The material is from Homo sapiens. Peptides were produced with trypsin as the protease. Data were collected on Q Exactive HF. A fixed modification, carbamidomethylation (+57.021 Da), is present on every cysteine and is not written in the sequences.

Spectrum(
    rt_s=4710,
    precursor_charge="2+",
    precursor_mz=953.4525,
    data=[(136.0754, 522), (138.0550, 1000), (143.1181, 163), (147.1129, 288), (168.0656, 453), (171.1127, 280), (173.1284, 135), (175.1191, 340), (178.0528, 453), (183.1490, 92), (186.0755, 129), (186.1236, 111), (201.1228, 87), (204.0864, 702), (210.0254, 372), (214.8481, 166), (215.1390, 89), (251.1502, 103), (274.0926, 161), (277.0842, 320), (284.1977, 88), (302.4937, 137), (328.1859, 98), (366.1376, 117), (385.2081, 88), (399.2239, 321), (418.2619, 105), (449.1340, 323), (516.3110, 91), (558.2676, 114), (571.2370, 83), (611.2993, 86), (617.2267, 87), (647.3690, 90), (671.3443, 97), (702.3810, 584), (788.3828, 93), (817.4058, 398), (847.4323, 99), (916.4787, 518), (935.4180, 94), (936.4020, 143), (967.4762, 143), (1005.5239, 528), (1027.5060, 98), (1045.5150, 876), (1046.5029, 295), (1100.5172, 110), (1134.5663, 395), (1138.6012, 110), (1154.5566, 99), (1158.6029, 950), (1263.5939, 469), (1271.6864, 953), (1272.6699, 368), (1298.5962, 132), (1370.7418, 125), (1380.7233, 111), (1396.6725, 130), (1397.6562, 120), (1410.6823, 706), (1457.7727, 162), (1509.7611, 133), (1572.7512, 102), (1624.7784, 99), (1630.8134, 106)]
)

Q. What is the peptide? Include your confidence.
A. {"M(+15.99)EGDSVLLEVDGEEVLR": "90%"}

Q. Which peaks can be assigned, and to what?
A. 175.12 y1, 277.08 b2, 449.13 b4, 516.31 y4, 571.24 b6-CH4SO, 617.23 b6-H2O, 702.38 y6, 817.41 y7, 916.48 y8, 1027.51 y9-H2O, 1045.52 y9, 1158.60 y10, 1271.69 y11, 1370.74 y12, 1457.77 y13

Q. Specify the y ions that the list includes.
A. y1, y4, y6, y7, y8, y9, y10, y11, y12 and y13.

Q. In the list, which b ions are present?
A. b2 and b4.

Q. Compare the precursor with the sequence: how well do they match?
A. m/z (calc) = 953.4591; error = -7.0 ppm.

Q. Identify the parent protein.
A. Sex hormone-binding globulin (SHBG, P04278), residues 136 to 152.